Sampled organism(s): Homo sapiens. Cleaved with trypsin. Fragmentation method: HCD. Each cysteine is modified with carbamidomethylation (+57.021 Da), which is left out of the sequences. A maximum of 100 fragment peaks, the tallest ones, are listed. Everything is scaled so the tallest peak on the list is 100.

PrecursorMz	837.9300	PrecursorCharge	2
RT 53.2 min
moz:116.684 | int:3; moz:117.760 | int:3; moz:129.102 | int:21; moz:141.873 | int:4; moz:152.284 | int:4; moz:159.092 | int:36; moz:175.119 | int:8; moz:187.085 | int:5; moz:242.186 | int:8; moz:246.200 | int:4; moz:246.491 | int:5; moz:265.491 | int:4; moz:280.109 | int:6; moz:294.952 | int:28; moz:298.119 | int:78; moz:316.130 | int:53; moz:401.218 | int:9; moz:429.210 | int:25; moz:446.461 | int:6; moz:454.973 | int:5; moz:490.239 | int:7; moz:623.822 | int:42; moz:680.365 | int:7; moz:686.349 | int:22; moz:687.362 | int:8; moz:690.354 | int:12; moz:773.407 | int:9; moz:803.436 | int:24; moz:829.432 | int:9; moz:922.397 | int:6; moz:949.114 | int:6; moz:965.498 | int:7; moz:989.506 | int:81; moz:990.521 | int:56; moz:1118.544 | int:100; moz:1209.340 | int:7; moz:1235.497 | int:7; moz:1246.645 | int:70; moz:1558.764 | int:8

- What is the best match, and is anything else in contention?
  {"[+42.0106]-SWIKEGELSLWER": "90%"}

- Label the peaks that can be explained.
  immonium W 159.092, y1 175.119, internal-IK 242.186, b2-H2O 298.119, b2 316.130, a3 401.218, b3 429.210, y3 490.239, y10^2 623.822, y11^2 680.365, b5 686.349, y5 690.354, y12^2 773.407, y6 803.436, y8 989.506, y9 1118.544, y10 1246.645

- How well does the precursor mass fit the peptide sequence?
  That is an error of +2.5 ppm, since the calculated m/z is 837.9279.